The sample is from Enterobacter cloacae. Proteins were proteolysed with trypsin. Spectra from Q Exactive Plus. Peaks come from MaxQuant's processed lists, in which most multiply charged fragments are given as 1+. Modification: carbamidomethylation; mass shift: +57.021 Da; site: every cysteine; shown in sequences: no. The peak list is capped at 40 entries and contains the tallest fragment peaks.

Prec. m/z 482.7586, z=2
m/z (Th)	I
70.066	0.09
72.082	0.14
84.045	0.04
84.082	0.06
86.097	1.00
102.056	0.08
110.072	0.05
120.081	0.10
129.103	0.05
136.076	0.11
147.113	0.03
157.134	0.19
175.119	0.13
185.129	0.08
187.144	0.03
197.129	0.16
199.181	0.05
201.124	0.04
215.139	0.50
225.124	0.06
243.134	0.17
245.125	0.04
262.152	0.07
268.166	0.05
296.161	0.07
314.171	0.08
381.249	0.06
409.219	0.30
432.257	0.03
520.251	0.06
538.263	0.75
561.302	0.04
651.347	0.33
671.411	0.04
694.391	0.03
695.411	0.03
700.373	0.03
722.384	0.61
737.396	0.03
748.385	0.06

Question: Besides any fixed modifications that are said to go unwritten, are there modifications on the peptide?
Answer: No.

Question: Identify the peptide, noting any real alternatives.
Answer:
- ELAIEFSR [0.99]

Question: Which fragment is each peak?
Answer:
y1 175.119
y2 262.152
y3 409.219
y4 538.263
y5 651.347
y6 722.384
b2 243.134
b3 314.171
y2-NH3 245.125
y4-H2O 520.251
b2-H2O 225.124
b3-H2O 296.161
a1 102.056
a2 215.139
int. LA-CO 157.134
int. LA 185.129
imm. E-H2O 84.045
imm. L/I 86.097
imm. F 120.081

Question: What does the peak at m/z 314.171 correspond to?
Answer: The identity of the m/z 314.171 peak is b3: the first 3 residues (ELA), charge 1+.

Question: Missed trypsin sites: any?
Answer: No site was missed.